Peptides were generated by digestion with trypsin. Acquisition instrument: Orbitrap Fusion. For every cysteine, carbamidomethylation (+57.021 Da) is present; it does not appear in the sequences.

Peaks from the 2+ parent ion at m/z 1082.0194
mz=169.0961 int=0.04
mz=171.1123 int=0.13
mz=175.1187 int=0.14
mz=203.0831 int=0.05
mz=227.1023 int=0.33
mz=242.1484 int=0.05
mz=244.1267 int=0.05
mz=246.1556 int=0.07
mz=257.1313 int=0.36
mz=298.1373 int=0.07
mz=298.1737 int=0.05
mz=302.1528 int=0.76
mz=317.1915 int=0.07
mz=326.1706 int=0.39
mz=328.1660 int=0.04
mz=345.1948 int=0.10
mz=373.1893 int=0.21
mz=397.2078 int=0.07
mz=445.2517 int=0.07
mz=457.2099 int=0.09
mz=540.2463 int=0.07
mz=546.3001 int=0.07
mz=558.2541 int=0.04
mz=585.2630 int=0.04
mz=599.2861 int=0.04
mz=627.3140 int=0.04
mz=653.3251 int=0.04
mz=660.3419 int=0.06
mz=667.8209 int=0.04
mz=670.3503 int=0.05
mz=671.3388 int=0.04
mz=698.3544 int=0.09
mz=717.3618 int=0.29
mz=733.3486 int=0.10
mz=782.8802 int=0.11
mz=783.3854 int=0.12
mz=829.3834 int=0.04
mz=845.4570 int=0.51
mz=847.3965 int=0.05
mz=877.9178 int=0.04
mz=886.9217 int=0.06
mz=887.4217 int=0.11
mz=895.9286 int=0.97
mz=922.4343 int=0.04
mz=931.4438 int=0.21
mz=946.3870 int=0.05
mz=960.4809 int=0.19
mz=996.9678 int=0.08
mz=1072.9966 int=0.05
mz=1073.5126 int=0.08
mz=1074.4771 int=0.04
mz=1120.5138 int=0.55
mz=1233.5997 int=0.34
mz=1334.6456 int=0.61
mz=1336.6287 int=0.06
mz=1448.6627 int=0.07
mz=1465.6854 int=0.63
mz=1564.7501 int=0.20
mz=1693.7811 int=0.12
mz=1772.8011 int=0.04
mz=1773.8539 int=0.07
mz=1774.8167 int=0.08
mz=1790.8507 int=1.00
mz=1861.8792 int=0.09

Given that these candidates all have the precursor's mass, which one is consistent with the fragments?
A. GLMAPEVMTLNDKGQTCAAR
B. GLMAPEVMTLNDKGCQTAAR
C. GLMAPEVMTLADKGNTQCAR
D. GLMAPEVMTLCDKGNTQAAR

The answer is D, GLMAPEVMTLCDKGNTQAAR. Ion matches (b and y): 24 for A, 25 for B, 23 for C and 29 for D.

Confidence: 0.99
Matched peaks:
mz,ion
169.0961,int(AP)
171.1123,b2
175.1187,y1
203.0831,int(MA)
227.1023,int(PE)
244.1267,int(DK)
246.1556,y2
298.1373,int(APE)
302.1528,b3
317.1915,y3
326.1706,int(PEV)
345.1948,a4
373.1893,b4
397.2078,int(APEV)
445.2517,y4
457.2099,int(PEVM)
546.3001,y5
558.2541,int(PEVMT)
599.2861,b6
660.3419,y6
667.8209,y12^2
671.3388,int(PEVMTL)
698.3544,b7
717.3618,y7
733.3486,y13^2
782.8802,y14^2
783.3854,y14^2 13C
845.4570,y8
847.3965,y15^2
886.9217,y16-18^2
887.4217,y16-17^2
895.9286,y16^2
922.4343,y17-18^2
931.4438,y17^2
960.4809,y9
996.9678,y18^2
1073.5126,precursor-17^2
1120.5138,y10
1233.5997,y11
1334.6456,y12
1448.6627,y13-17
1465.6854,y13
1564.7501,y14
1693.7811,y15
1790.8507,y16
1861.8792,y17